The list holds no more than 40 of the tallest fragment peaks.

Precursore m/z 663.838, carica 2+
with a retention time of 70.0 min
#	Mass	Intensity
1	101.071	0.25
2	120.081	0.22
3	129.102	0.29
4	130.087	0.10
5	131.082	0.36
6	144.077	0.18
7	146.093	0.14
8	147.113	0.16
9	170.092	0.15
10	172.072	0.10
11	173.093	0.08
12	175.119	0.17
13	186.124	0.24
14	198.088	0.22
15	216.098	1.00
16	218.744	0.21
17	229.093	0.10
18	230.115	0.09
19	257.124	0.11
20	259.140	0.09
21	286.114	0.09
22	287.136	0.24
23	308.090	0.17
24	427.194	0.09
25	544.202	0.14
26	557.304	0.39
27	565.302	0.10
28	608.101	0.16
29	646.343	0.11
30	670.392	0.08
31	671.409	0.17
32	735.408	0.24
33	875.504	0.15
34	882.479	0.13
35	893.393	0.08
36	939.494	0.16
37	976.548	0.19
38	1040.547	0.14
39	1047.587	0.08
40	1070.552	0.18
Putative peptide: (+57.02)-TGATGFGLTM(+15.99)AVK 70%
Precursor neutral mass: 1325.661 Da
Fragment ions: 120.081: immonium F, 129.102: y1-H2O, 130.087: y1-NH3, 131.082: a1, 147.113: y1, 173.093: internal-AT, 198.088: b2-H2O, 216.098: b2, 230.115: internal-GAT, 259.140: a3, 287.136: b3, 427.194: b5-H2O, 565.302: y5, 671.409: y7-CH4SO, 735.408: y7, 875.504: y9-CH4SO, 882.479: y8, 939.494: y9, 976.548: y10-CH4SO, 1040.547: y10, 1047.587: y11-CH4SO

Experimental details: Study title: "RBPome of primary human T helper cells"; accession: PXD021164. Taxonomy: Homo sapiens. Experimental condition: material: CD4+ T helper cells (TH0 culture); treatment: UV crosslinking; extract: oligo-dT RNA interactome capture eluate, RNase treated. The proteins were cleaved with trypsin. Spectra were acquired by HCD fragmentation; the instrument was Q Exactive HF.